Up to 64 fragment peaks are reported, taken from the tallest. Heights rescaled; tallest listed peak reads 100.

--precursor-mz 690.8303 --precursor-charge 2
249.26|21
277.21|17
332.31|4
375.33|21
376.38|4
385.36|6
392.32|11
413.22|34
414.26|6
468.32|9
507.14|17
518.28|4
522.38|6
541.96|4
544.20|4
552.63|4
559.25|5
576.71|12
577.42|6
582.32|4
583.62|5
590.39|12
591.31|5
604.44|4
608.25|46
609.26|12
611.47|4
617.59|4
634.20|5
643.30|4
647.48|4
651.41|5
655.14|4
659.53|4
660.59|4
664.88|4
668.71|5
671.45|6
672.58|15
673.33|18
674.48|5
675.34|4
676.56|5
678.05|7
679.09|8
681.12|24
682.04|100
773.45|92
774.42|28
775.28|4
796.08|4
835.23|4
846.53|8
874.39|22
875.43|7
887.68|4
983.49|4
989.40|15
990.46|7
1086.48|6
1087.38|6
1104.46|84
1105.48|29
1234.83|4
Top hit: YLDDTPSAEELK, confident, 99%
PTMs: none
Chemical formula: C60H93N13O24
Calculated mass: 1379.6456 Da
Mass error: +0.3 ppm
Bonds covered: 5 of 11
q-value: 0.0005
Precursor neutral mass: 1379.646 Da
Residues the ladder does not order: Y1-L2, P6-A8, E9-K12
Peaks accounted for: 518.28: y4, 773.45: y7, 874.39: y8, 989.40: y9, 1104.46: y10, 277.21: b2, 392.32: b3, 507.14: b4, 608.25: b5, 1086.48: y10-H2O, 249.26: a2, 682.04: parent-H2O 2+, 609.26: b5 iso1, 774.42: y7 iso1, 875.43: y8 iso1, 990.46: y9 iso1, 1105.48: y10 iso1

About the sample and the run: The study covers Bathymodiolus thermophilus and Bathymodiolus azoricus. Conditions of this sample: material: gill tissue. The protease here was trypsin. Fragment m/z values are accurate only to about 0.5.